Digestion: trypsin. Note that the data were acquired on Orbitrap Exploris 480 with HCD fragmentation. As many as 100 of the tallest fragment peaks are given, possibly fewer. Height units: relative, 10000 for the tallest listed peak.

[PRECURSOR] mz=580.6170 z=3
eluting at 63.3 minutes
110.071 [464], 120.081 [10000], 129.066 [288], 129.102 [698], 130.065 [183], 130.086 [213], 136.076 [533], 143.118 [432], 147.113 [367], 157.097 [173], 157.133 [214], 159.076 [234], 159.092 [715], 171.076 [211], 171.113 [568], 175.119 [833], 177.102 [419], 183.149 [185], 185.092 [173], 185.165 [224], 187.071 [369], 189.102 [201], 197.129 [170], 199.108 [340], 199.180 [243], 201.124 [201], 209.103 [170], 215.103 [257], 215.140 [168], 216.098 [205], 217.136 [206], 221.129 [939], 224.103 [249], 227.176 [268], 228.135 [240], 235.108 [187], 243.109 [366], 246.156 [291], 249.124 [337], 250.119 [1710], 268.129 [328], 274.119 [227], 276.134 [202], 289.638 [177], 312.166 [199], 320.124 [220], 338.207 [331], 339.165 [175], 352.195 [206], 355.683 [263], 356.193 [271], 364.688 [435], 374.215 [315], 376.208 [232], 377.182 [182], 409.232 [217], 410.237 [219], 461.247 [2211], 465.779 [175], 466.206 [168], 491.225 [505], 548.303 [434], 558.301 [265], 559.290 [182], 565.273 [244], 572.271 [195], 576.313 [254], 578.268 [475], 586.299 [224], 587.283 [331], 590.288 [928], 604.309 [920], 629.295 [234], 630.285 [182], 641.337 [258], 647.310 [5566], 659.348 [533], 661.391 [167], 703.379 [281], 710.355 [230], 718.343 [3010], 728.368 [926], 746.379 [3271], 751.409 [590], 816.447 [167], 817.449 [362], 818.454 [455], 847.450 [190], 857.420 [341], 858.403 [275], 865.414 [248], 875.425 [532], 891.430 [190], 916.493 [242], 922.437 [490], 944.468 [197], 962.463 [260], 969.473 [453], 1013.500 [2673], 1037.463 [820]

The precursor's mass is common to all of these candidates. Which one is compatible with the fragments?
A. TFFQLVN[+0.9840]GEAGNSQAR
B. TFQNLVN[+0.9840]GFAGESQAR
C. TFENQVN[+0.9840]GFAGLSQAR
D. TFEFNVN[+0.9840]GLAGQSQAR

B, which is TFQNLVN[+0.9840]GFAGESQAR. How many b and y ions match? 5 for A, 16 for B, 5 for C and 5 for D.

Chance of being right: 99%
Ion assignments: immonium F (120.08) | internal AG (129.07) | internal GE-CO (159.08) | y1 (175.12) | internal GE (187.07) | internal VN[+0.9840] (215.10) | internal SQ (216.10) | a2 (221.13) | internal NL (228.14) | internal QN (243.11) | y2 (246.16) | b2 (249.12) | internal FQ (276.13) | internal N[+0.9840]GF (320.12) | internal QNL (356.19) | y3 (374.22) | b3 (377.18) | y4 (461.25) | b4 (491.23) | a5 (576.31) | b5-H2O (586.30) | b5-NH3 (587.28) | y5 (590.29) | b5 (604.31) | y6-H2O (629.30) | y6-NH3 (630.29) | y6 (647.31) | b6 (703.38) | y7 (718.34) | b8-H2O (857.42) | b8-NH3 (858.40) | y8 (865.41) | b8 (875.43) | y9 (922.44) | y10 (1037.46)